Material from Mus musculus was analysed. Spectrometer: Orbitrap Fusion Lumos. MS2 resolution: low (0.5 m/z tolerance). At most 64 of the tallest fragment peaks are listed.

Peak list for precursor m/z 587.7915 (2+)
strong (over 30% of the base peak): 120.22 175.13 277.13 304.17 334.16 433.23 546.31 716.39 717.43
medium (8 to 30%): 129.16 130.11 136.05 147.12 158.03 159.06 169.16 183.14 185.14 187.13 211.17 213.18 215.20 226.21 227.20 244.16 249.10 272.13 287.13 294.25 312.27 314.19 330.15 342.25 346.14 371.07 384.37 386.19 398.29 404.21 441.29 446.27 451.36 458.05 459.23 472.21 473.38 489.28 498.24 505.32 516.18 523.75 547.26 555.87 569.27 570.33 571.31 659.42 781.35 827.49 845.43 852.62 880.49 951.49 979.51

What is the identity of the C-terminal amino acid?
Arginine [R].

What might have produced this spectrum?
[-17.0265]-QAFEGLLEER, firm, 99%

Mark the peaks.
y1 175.13, y2 304.17, y3 433.23, y4 546.31, y5 659.42, y6 716.39, y7 845.43, b2 183.14, b3 330.15, b4 459.23, b5 516.18, y2-NH3 287.13, y7-H2O 827.49, b4-H2O 441.29, b5-H2O 498.24, imm. F 120.22, y4 isotope 547.26, y6 isotope 717.43

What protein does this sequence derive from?
Mitoguardin 2 (Miga2, Q8BK03), residues 358 to 367.